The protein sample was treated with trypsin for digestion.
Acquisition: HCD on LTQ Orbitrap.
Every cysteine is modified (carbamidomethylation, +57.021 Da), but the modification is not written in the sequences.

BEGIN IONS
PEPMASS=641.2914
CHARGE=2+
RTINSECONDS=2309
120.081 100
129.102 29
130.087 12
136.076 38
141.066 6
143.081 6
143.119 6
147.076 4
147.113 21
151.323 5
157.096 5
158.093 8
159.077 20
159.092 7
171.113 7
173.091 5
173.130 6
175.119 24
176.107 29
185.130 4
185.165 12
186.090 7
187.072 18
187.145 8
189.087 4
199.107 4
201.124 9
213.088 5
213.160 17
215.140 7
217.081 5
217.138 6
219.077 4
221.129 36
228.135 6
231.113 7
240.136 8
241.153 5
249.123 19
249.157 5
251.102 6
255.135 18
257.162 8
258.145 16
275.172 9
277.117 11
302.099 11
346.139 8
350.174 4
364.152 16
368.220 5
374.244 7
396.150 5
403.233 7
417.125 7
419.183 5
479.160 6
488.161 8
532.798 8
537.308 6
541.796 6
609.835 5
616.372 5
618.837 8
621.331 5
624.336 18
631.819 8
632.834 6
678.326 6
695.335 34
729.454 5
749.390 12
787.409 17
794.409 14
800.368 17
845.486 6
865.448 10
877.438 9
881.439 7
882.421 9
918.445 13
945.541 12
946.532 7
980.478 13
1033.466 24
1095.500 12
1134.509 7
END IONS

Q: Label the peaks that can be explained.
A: y1 +R = 175.119, y3 +LD = 403.233, y5 +YE = 695.335, y6 +V = 794.409, y7 +A = 865.448, y8 +D = 980.478, y9 +D = 1095.500, b2 +DA = 187.072, b3 +D = 302.099, b4 +D = 417.125, b5 +A = 488.161, y1-NH3 = 158.093, a2 = 159.077, immonium Y = 136.076

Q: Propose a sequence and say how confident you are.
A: DADDAVYELDR - fairly high

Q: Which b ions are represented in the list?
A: b2, b3, b4 and b5.

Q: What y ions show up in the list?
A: y1, y3, y5, y6, y7, y8 and y9.

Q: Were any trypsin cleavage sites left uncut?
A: No, none.